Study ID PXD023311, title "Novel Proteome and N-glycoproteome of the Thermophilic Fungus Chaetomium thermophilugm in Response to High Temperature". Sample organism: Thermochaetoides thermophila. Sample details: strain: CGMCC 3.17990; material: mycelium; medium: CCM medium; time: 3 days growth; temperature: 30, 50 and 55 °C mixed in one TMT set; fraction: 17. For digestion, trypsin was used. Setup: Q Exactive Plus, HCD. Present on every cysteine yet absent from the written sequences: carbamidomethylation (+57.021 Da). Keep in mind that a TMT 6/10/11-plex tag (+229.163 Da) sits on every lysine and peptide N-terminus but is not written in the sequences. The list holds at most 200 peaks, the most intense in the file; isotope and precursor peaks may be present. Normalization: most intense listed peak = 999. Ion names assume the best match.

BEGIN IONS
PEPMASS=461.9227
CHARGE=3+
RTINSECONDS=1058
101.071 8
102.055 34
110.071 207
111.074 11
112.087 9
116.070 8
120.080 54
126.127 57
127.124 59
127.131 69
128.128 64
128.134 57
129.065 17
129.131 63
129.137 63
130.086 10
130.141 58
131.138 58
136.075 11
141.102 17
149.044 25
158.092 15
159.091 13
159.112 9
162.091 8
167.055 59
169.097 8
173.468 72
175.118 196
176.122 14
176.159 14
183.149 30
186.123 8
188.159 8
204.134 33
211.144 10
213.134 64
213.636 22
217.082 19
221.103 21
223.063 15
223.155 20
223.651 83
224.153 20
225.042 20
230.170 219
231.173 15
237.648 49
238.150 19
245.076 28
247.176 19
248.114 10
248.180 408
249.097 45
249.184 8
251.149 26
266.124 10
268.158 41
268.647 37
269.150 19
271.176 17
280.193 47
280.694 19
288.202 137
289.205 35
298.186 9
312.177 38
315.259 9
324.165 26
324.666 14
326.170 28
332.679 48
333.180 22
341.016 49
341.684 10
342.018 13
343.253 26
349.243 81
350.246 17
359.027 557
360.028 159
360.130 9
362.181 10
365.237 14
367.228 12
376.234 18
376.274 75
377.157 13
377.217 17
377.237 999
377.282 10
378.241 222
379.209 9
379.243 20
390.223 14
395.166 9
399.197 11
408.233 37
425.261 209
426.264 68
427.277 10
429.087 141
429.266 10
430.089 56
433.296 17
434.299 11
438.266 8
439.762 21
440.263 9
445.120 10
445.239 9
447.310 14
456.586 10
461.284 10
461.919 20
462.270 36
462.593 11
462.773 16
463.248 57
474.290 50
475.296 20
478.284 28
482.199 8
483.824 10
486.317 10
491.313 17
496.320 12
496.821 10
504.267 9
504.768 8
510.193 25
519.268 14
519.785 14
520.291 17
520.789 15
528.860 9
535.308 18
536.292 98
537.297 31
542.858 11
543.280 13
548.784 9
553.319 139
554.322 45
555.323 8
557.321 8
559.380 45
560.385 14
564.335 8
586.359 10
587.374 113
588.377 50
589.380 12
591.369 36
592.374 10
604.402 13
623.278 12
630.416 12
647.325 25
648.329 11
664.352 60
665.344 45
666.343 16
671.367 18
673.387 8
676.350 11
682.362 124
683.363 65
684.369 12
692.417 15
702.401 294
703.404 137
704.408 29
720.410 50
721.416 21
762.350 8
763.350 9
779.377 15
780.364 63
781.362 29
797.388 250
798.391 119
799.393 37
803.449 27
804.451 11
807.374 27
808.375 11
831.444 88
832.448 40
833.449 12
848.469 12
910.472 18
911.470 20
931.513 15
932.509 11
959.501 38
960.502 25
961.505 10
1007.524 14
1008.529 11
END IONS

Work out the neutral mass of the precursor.
1382.746 Da; that is (m/z − 1.00728) times 3.

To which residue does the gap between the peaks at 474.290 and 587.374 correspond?
With a residue mass of 113.084, leucine or isoleucine (L/I) matches the gap of 113.084.

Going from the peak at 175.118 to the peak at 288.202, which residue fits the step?
The two peaks differ by 113.084; this matches leucine or isoleucine (L/I), residue mass 113.084.

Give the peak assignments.
mz,ion
101.071,imm(Q)
102.055,imm(E)
110.071,imm(H)
111.074,imm(H) M+1
112.087,imm(R-NH3)
120.080,imm(F)
126.127,tag reporter
127.124,tag reporter
127.131,tag reporter
128.128,tag reporter
128.134,tag reporter
129.131,tag reporter
129.137,tag reporter
130.141,tag reporter
131.138,tag reporter
158.092,y1-NH3+
175.118,y1+
176.122,y1+ M+1
183.149,PI-CO internal
211.144,PI internal
213.134,y3++
213.636,y3++ M+1
217.082,DE-CO internal
223.155,HI-CO internal
230.170,intact tag
231.173,intact tag M+1
245.076,DE internal
251.149,HI internal
266.124,QH internal
268.647,y4-NH3++
269.150,y4-NH3++ M+1
271.176,y2-NH3+
288.202,y2+
289.205,y2+ M+1
326.170,PID internal
332.679,y5-H2O++
333.180,y5-H2O++ M+1
341.684,y5++
349.243,a1+
350.246,a1+ M+1
377.157,EQH-H2O internal
377.237,b1+
378.241,b1+ M+1
379.209,QHI internal
379.243,b1+ M+2
395.166,EQH internal
399.197,y6++
408.233,y3-NH3+
425.261,y3+
426.264,y3+ M+1
461.919,precursor+++
474.290,b2+
475.296,b2+ M+1
504.267,y8++
504.768,y8++ M+1
510.193,DEQH internal
535.308,y4-H2O+
536.292,y4-NH3+
537.297,y4-NH3+ M+1
548.784,b7++
553.319,y4+
554.322,y4+ M+1
555.323,y4+ M+2
559.380,a3+
560.385,a3+ M+1
587.374,b3+
588.377,b3+ M+1
589.380,b3+ M+2
664.352,y5-H2O+
682.362,y5+
683.363,y5+ M+1
684.369,y5+ M+2
702.401,b4+
703.404,b4+ M+1
704.408,b4+ M+2
779.377,y6-H2O+
780.364,y6-NH3+
781.362,y6-NH3+ M+1
797.388,y6+
798.391,y6+ M+1
799.393,y6+ M+2
803.449,a5+
804.451,a5+ M+1
831.444,b5+
832.448,b5+ M+1
833.449,b5+ M+2
910.472,y7+
911.470,y7+ M+1
931.513,a6+
932.509,a6+ M+1
959.501,b6+
960.502,b6+ M+1
961.505,b6+ M+2
1007.524,y8+
1008.529,y8+ M+1

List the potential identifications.
FPIDEQHIR
Confidence in the match: 99%

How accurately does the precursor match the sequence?
Theoretical m/z = 461.9243, thus error = -3.4 ppm.

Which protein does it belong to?
BRO domain-containing protein 1 (CTHT_0034070, G0S639, Chaetomium thermophilum), residues 82 to 90.

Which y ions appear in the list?
y1, y2, y3, y4, y5, y6, y7 and y8.

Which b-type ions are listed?
b1, b2, b3, b4, b5, b6 and b7.